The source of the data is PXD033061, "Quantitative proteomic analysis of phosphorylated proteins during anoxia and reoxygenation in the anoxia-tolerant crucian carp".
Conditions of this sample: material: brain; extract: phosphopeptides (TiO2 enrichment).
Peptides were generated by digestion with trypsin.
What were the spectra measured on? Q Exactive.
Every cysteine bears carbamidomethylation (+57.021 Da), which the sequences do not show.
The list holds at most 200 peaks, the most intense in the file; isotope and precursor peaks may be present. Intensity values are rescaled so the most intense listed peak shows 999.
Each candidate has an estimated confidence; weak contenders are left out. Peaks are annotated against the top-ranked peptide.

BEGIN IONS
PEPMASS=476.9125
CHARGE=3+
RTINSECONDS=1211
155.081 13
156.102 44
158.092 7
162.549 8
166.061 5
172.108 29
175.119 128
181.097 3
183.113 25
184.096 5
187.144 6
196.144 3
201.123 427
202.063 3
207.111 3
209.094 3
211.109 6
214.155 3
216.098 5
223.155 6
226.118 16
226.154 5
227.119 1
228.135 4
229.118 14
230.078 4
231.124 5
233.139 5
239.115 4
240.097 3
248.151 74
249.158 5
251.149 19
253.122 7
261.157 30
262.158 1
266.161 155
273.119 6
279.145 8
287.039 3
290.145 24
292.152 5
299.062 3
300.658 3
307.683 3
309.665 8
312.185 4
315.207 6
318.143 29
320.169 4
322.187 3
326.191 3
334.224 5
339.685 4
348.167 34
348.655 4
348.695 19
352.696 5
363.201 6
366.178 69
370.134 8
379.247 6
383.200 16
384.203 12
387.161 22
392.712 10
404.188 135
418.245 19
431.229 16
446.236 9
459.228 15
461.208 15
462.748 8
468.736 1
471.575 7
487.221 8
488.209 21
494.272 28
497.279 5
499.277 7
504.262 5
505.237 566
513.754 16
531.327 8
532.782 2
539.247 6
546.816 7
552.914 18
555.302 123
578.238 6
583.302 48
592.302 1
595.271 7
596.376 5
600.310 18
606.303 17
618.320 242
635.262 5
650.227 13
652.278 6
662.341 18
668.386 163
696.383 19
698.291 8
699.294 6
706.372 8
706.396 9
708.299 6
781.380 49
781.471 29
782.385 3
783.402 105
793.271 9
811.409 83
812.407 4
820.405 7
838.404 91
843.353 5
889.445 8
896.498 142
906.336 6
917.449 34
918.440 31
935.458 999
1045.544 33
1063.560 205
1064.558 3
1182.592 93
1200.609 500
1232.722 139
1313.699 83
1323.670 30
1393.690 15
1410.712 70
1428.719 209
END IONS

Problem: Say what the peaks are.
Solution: 175.119 y1 +R | 290.145 y2 +D | 404.188 y3 +N | 505.237 y4 +T | 253.122 y4++ | 618.320 y5 +L | 309.665 y5++ | 781.380 y6 +Y | 838.404 y7 +G | 935.458 y8 +P | 1063.560 y9 +K | 1200.609 y10 +H | 1313.699 y11 +I | 229.118 b2 +DI | 366.178 b3 +H | 494.272 b4 +K | 811.409 b7 +PGY | 462.748 b8++ +L | 158.092 y1-NH3 | 273.119 y2-NH3 | 387.161 y3-NH3 | 487.221 y4-H2O | 488.209 y4-NH3 | 600.310 y5-H2O | 300.658 y5-H2O++ | 917.449 y8-H2O | 918.440 y8-NH3 | 459.228 y8-H2O++ | 1045.544 y9-H2O | 1182.592 y10-H2O | 592.302 y10-NH3++ | 211.109 b2-H2O | 348.167 b3-H2O | 201.123 a2 | 1428.719 precursor | 155.081 int PG | 216.098 int TN | 223.155 int IH-CO | 226.154 int KP | 230.078 int ND | 251.149 int IH | 266.161 int HK | 318.143 int PGY | 379.247 int IHK | 431.229 int PGYL | 446.236 int KPGY | 782.385 y6 isotope | 812.407 b7 isotope | 1064.558 y9 isotope

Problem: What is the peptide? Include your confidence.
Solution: DIHKPGYLTNDR
Assignment confidence: confident

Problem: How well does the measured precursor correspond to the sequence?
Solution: Using the theoretical m/z of 476.9125, one obtains an error of 0.0 ppm.

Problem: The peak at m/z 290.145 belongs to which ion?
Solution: The annotation at m/z 290.145 is y2, which stands for the last 2 residues (DR), charge 1+.

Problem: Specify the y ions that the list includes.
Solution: y1, y2, y3, y4, y5, y6, y7, y8, y9, y10 and y11.

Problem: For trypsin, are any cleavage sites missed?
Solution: There are none.